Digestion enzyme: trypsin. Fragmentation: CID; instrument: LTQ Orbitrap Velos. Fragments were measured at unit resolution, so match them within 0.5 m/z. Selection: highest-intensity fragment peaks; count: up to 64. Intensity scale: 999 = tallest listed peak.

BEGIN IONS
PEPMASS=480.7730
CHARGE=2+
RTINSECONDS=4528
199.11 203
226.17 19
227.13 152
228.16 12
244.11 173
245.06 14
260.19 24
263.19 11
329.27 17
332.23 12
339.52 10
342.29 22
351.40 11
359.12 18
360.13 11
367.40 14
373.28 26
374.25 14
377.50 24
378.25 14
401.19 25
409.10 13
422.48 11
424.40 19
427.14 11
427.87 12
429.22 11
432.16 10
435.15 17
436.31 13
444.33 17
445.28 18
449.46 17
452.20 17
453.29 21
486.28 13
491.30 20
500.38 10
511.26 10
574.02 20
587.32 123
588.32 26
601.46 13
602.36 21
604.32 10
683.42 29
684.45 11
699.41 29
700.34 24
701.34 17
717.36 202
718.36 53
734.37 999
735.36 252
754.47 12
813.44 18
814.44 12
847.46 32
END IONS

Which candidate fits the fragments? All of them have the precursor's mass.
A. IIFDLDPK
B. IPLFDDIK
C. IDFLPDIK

It is A, IIFDLDPK. b and y ions matched to peaks: 12 for A, 5 for B and 5 for C.

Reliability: 99%
Ions assigned: 199.11 (a2), 227.13 (b2 or y2-NH3), 244.11 (y2), 342.29 (y3-NH3), 587.32 (y5), 588.32 (y5 iso1), 602.36 (b5), 699.41 (b6-H2O), 717.36 (b6), 718.36 (b6 iso1), 734.37 (y6), 735.36 (y6 iso1), 847.46 (y7)